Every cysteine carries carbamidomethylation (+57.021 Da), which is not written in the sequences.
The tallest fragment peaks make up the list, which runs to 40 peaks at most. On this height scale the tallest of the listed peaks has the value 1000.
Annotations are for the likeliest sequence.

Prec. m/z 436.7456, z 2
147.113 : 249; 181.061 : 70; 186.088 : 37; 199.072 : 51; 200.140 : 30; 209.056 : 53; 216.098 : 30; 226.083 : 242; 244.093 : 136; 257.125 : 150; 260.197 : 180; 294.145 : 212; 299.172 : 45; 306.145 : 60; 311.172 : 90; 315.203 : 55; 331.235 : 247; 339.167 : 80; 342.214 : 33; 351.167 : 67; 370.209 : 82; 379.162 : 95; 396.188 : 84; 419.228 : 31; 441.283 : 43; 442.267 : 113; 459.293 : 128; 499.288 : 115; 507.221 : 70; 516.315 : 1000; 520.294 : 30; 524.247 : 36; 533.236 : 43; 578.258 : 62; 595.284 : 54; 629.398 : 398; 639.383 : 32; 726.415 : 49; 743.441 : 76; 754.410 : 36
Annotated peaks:
| m/z | ion |
|---|---|
| 147.113 | y_1 |
| 260.197 | y_2 |
| 331.235 | y_3 |
| 459.293 | y_4 |
| 516.315 | y_5 |
| 629.398 | y_6 |
| 315.203 | y_6++ |
| 743.441 | y_7 |
| 244.093 | b_2 |
| 441.283 | y_4-H2O |
| 442.267 | y_4-NH3 |
| 499.288 | y_5-NH3 |
| 726.415 | y_7-NH3 |
| 226.083 | b_2-H2O |
| 339.167 | b_3-H2O |
| 396.188 | b_4-H2O |
| 524.247 | b_5-H2O |
| 595.284 | b_6-H2O |
| 216.098 | a_2 |
| 186.088 | int GQ |
| 257.125 | int GQA |
| 299.172 | int LGQ |
| 370.209 | int LGQA |
Likeliest peptide: ENLGQALK
How sure: 99%
Alternatives: nothing close
Mods: none | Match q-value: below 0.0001 | Protein: HAUS augmin-like complex subunit 5 (HAUS5, O94927) | Location: 565-572 | Species: Homo sapiens | Precursor neutral mass: 871.477 Da | Order not shown by the fragments: none

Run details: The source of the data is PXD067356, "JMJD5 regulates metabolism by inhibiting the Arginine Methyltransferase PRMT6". Species listed for the study: Homo sapiens and Mus musculus. Recorded for this sample: genotype: JMJD5 wild type. Cleavage enzyme: trypsin. Acquisition: HCD on Orbitrap Fusion Lumos.